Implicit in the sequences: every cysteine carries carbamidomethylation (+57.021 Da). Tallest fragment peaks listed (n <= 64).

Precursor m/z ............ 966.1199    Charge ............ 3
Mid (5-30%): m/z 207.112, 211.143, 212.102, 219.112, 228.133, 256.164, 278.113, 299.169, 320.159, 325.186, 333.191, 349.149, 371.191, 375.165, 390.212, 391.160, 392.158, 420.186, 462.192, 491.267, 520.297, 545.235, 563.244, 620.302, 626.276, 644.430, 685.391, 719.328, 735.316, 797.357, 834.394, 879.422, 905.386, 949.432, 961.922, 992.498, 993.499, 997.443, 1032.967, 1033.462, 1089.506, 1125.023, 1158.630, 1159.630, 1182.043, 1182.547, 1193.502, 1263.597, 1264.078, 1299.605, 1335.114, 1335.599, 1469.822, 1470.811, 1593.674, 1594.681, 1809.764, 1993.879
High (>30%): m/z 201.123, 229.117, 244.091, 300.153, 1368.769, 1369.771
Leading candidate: DIAAYNALAALTDEEK[Methyl]DEDVDETGWK - likely; alternatively DIAAYNALAALTDEEKD[Methyl]EDVDETGWK - unlikely
Observed mass: 2895.338 Da
Peak assignments (best match): [(201.123, "a2"), (229.117, "b2"), (256.164, "int(IAA)"), (278.113, "int(YN)"), (299.169, "int(NAL)"), (300.153, "b3"), (333.191, "y2"), (349.149, "int(AYN)"), (371.191, "b4"), (390.212, "y3"), (420.186, "int(AAYN)"), (491.267, "y4"), (620.302, "y5"), (719.328, "b7"), (797.357, "y13++"), (834.394, "y7"), (905.386, "y15++"), (949.432, "y8"), (961.922, "y16++"), (997.443, "y17++"), (1032.967, "y18++"), (1033.462, "y18++ M+1"), (1089.506, "y19++"), (1125.023, "y20++"), (1182.043, "y21++"), (1182.547, "y21++ M+1"), (1193.502, "y10"), (1335.599, "y11"), (1593.674, "y13"), (1594.681, "y13 M+1"), (1809.764, "y15"), (1993.879, "y17")]

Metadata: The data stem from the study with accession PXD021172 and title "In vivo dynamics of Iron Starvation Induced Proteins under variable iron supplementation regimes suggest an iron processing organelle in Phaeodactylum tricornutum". The sample derives from Phaeodactylum tricornutum. Sample conditions: material: cells. Cleaved with trypsin. The measurements were made on Q Exactive Plus.